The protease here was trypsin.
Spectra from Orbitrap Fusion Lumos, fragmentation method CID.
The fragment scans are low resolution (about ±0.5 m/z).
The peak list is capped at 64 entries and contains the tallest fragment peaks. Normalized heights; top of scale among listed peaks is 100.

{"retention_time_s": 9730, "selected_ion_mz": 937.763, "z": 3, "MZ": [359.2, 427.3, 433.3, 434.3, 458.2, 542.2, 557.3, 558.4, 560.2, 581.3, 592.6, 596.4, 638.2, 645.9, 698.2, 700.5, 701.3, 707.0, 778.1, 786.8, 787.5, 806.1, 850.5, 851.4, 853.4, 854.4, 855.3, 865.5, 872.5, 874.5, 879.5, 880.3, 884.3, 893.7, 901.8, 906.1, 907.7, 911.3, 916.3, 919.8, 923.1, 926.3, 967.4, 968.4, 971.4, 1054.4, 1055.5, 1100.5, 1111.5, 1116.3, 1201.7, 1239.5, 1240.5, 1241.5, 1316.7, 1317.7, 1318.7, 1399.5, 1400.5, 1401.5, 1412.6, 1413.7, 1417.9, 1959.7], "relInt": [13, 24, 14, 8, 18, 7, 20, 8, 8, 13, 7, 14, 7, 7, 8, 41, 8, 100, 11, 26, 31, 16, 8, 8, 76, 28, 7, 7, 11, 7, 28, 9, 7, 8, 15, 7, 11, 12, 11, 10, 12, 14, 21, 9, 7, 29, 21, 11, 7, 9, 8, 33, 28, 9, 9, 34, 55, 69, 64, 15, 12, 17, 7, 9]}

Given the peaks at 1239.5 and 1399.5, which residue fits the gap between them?
It works out to 160.0, which fits cysteine (C) with carbamidomethylation (residue mass 160.0).

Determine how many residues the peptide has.
21 residues in total.

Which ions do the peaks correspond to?
707.0: y11++; 853.4: y5+; 1399.5: b10+; 1400.5: b10+ isotope; 700.5: b10++; 1239.5: b9+; 1054.4: y7+; 879.5: b14++; 1240.5: b9+ isotope; 854.4: y5+ isotope; 786.8: y12++; 427.3: y5++; 1055.5: y7+ isotope; 967.4: y6+; 806.1: b13++; 901.8: y14++; 433.3: y2+; 596.4: y3+; 359.2: y1-NH3+; 581.3: b3+; 923.1: b15++; 1412.6: y11+; 1116.3: y18++; 968.4: y6+ isotope; 850.5: b6+; 698.2: y11-NH3++ or y11-H2O++; 1201.7: y8+; 638.2: b4+; 1111.5: b8+

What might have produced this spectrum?
(+229.16)-GFFGPDC(+57.02)TQC(+57.02)PGGFSNPC(+57.02)YGK(+229.16) [high, 99%]

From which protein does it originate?
Stabilin-1 (Stab1, Q8R4Y4), residues 724 to 744.

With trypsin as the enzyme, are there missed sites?
No missed cleavages.